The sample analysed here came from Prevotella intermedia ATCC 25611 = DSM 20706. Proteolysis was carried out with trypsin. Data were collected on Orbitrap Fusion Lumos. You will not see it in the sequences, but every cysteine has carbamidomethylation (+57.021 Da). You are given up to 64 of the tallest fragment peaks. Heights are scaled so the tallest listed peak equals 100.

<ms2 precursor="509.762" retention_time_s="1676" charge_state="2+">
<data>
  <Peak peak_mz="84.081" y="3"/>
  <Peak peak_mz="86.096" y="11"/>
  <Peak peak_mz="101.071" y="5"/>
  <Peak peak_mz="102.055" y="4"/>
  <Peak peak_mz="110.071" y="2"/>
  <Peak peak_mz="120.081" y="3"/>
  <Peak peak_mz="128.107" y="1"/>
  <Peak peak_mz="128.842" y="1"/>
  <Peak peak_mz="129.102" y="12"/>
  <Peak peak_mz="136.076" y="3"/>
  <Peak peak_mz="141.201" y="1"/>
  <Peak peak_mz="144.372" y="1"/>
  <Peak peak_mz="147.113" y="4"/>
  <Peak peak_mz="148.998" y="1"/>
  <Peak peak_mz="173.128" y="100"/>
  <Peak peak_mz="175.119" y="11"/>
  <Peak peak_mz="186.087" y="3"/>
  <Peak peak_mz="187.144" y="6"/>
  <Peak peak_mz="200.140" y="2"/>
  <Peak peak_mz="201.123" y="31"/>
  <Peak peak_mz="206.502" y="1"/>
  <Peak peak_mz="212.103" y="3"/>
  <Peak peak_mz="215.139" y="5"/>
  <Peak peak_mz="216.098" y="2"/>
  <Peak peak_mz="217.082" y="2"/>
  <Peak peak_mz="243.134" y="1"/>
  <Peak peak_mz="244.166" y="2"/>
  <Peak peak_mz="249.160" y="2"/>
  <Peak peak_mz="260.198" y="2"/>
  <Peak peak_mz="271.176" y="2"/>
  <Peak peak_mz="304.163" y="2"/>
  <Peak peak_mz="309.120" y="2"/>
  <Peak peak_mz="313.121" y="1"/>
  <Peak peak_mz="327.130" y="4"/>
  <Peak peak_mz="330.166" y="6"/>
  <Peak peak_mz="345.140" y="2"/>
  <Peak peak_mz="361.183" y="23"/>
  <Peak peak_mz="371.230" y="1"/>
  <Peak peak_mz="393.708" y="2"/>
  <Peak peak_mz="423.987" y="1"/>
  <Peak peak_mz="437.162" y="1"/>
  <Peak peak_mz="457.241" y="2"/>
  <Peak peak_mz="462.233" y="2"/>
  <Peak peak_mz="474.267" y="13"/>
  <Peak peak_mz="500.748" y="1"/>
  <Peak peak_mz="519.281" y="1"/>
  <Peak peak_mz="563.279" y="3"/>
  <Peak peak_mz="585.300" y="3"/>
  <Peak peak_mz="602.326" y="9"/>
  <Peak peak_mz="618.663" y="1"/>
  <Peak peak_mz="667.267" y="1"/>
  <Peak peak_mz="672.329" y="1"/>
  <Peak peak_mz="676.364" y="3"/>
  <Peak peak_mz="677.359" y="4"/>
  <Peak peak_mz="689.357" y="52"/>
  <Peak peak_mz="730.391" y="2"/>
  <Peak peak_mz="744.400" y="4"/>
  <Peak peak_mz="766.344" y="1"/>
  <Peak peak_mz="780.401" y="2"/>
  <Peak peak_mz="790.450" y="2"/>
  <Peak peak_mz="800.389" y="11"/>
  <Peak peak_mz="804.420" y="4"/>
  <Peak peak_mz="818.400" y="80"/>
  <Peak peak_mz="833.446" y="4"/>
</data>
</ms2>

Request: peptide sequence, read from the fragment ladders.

The precursor is at m/z 509.762, its charge is 2+, and its neutral mass is 1017.509 Da.

y series (read from the C-terminus; start 19.018, water plus a proton):
y1 175.119: +156.101 = R
y2 304.163: +129.044 = E
y3 361.183: +57.020 = G
y4 474.267: +113.084 = L/I
y5 602.326: +128.059 = Q
y6 689.357: +87.031 = S
y7 818.400: +129.043 = E
Whole peptide (MH+) minus the last y ion: 200.12 = a mass that would fit L/I + S, or T + V

We read the b series from the N-terminus, starting from a proton (1.007):
b2 201.123: +200.116 = a mass that would fit L/I + S, or T + V
b3 330.166: +129.043 = E

Sequence with mass gaps: (200.116 Da)ESQLGER. Leu and Ile weigh the same, so both are written L.

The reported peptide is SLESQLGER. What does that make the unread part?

Gap 200.116 -> SL (200.116)
Whole peptide: calculated 1017.509 Da, measured 1017.509.

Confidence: 99%
Peak assignments: y1 at 175.119, y2 at 304.163, y3 at 361.183, y4 at 474.267, y5 at 602.326, y6 at 689.357, y7 at 818.400, b2 at 201.123, b3 at 330.166, y4-17 at 457.241, y5-17 at 585.300, y6-17 at 672.329, y7-18 at 800.389, a2 at 173.128, int LE-28 at 215.139, int SQ at 216.098, int ES at 217.082, int LE at 243.134, int ESQ-18 at 327.130, int ESQ at 345.140, imm. L/I at 86.096, imm. Q at 101.071, imm. E at 102.055